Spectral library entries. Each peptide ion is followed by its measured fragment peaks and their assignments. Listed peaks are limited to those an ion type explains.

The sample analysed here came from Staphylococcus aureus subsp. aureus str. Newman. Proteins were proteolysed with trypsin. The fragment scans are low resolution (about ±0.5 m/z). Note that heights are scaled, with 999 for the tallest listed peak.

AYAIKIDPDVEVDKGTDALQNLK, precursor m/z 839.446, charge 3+
306.17 170 b3
391.30 95 a4
419.33 104 b4
660.65 145 b6
686.46 263 y6
687.53 112 y6+i
700.29 133 y19³⁺
738.01 161 y20³⁺
761.60 346 y21³⁺
765.68 352 y14²⁺
775.56 369 b7
816.23 111 y22³⁺
822.90 177 y15²⁺
862.81 124 y16-H2O²⁺
871.76 999 y16²⁺
916.19 244 b17²⁺
929.24 453 y17²⁺
959.67 456 y9
960.71 250 y9+i
985.81 898 y18²⁺
1049.90 620 y19²⁺
1087.75 145 y10
1202.87 148 y11
1429.91 142 b13
Chance of being right: 99%

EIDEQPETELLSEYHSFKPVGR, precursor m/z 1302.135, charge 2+
428.34 233 y4
703.58 89 y6
790.61 460 y7
791.59 82 y7+i
927.69 466 y8
928.68 147 y8+i
995.12 887 y17²⁺
1059.49 202 y18²⁺
1090.69 425 y9
1091.77 150 y9+i
1114.89 392 y19-H2O²⁺
1123.93 999 y19²⁺
1181.03 83 y20²⁺
1219.79 140 y10
1220.91 93 y10+i
1288.85 78 y11-H2O
1419.90 302 y12
1420.90 87 y12+i
1532.98 274 y13
1534.01 174 y13+i
1661.99 153 y14
1763.17 187 y15
1795.89 77 b15-H2O
1813.82 98 b15
1883.03 126 b16-H2O
1989.11 320 y17
1990.13 352 y17+i
Chance of being right: 99%